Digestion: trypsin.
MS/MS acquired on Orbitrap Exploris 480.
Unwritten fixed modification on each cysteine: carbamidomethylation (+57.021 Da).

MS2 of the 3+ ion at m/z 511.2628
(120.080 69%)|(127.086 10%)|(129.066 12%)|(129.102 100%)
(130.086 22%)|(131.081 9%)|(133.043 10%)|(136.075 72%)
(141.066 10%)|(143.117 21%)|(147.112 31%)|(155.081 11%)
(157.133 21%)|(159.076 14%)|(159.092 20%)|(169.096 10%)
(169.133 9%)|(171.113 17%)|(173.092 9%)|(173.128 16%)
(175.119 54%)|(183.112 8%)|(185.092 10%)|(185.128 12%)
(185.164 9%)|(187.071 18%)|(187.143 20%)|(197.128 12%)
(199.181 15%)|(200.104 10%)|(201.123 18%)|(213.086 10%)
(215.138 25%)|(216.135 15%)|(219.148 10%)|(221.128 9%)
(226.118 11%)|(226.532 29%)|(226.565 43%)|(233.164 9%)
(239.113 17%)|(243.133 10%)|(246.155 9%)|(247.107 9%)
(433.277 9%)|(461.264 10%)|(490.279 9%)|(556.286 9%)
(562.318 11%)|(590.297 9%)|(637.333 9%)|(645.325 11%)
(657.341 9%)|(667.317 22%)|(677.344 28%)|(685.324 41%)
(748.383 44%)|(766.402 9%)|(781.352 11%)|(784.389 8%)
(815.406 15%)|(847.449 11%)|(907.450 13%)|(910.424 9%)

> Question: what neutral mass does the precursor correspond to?
A neutral mass of 1530.767 Da follows from (m/z − 1.00728) × 3.

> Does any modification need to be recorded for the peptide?
Nope.

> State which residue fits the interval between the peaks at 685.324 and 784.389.
Between the peaks lies a gap of 99.065, matching valine (V), for which the residue mass is 99.068.

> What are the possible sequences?
* HTIFGEVADEASKK (99%)

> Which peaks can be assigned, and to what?
y1-18 at 129.102; Imm-F at 120.080; y7 at 748.383; b6 at 685.324; y1 at 147.112; y6 at 677.344; y1-17 at 130.086; b6-18 at 667.317; b2 at 239.113; y8 at 847.449; y5 at 562.318; y4 at 433.277; b5 at 556.286; b7 at 784.389

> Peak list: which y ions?
y1, y4, y5, y6, y7 and y8.

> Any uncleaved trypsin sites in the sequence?
1; cleavage was missed after K13.